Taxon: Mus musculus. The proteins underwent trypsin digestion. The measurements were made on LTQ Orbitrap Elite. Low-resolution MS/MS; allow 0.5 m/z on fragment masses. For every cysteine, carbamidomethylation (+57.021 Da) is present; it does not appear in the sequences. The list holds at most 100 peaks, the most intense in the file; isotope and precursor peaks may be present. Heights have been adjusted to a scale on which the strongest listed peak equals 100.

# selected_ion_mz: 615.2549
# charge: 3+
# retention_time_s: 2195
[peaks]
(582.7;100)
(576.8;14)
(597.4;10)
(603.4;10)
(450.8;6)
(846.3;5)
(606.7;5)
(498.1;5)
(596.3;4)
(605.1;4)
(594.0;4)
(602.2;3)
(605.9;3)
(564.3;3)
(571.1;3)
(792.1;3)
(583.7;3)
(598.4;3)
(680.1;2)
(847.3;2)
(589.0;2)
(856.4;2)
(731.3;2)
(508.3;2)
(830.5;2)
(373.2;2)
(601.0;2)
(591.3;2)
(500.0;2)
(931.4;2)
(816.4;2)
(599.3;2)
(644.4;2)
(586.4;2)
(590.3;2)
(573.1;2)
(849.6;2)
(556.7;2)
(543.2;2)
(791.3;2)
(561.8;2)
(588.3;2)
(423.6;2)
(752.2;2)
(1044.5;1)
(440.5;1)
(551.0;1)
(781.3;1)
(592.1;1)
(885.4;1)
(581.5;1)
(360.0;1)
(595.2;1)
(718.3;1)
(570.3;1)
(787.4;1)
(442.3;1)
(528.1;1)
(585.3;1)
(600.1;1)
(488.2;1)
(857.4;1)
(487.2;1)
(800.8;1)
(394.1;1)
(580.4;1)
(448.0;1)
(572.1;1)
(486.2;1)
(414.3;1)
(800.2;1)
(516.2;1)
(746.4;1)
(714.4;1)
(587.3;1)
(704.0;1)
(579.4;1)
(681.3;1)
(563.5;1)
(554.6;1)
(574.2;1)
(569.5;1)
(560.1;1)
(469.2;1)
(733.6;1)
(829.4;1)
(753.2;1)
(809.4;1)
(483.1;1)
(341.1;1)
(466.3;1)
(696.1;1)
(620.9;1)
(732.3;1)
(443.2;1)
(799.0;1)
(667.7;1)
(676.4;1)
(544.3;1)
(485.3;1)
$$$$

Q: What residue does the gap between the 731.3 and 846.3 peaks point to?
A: Observed 115.0, residue mass 115.0, matched to aspartate (D).

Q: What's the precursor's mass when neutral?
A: Taking the proton mass 1.00728 off the m/z and then multiplying by 3 gives 1842.743 Da.

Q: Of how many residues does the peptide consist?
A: 16 residues in total.

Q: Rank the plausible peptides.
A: ASRGDDEDIS[Phospho]TEFGHK, 95%

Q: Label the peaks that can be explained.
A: prec-H3PO4³⁺ (582.7), y8-H3PO4²⁺ (450.8), b8 (846.3), b6 (602.2), b8 iso1 (847.3), b7 (731.3), b7 iso1 (732.3)

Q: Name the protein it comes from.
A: Histidine-rich calcium-binding protein (Hrc, Q9WVE4), residues 465 to 480.

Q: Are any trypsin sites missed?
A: Missed after R3; count 1.

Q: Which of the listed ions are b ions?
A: b6, b7 and b8.